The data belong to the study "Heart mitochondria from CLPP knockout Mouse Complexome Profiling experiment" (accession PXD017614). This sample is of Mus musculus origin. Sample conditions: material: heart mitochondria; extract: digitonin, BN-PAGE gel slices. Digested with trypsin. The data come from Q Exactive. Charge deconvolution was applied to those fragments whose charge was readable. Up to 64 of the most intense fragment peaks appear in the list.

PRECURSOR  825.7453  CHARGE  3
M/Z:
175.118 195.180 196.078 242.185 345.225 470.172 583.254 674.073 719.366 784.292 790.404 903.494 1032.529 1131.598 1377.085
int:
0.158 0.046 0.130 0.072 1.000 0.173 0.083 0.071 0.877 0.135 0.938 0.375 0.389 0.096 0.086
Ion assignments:
m/z 175.12: y1
m/z 242.19: internal LK
m/z 345.23: y3
m/z 470.17: internal PPC[Carbamidomethyl]D
m/z 583.25: internal PPC[Carbamidomethyl]DL
m/z 719.37: y7
m/z 790.40: y8
m/z 903.49: y9
m/z 1032.53: y10
m/z 1131.60: y11
Best hit: ALKPPC[Carbamidomethyl]DLSM[Oxidation]QSVEIAGTTDGIR (90%)
Calculated mass: 2474.2145 Da | Mass error: -0.2 ppm | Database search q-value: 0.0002 | From protein: Long-chain-fatty-acid--CoA ligase 1 (Acsl1, P41216) | Location: 50-72 | Precursor neutral mass: 2474.214 Da